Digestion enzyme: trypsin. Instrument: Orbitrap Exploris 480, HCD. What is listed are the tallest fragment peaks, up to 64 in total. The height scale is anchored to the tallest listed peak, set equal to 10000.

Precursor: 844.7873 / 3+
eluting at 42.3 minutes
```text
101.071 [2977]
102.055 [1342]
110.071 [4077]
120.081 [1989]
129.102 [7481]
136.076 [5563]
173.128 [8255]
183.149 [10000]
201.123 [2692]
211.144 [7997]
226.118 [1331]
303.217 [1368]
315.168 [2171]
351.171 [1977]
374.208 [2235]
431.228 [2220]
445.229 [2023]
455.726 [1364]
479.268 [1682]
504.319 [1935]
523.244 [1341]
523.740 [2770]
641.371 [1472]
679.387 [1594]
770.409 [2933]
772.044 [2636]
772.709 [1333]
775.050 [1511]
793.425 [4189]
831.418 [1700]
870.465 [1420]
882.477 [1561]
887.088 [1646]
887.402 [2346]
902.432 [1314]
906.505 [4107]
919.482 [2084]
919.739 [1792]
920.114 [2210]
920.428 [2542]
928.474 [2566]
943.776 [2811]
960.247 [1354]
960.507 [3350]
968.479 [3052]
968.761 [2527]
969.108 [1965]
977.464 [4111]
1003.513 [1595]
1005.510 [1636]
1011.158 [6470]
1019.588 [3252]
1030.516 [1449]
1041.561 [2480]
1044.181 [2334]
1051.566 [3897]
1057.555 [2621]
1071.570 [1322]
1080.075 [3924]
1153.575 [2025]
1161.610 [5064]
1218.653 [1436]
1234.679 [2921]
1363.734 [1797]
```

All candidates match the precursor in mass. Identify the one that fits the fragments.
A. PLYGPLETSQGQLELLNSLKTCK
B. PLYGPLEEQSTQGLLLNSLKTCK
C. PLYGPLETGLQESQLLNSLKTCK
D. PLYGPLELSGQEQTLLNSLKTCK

C fits best.

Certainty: 99%
Peak annotations:
101.071,immonium Q
102.055,immonium E
129.102,y1-H2O
136.076,immonium Y
173.128,internal SL-CO
183.149,a2
201.123,internal SL
211.144,b2
315.168,internal LNS
351.171,y3
374.208,b3
431.228,b4
479.268,y4
641.371,b6
679.387,y6
770.409,b7
793.425,y7
906.505,y8
928.474,b9
1019.588,y9
1041.561,b10
1051.566,y19++
1071.570,y20-NH3++
1080.075,y20++
1161.610,y21++
1234.679,y11
1363.734,y12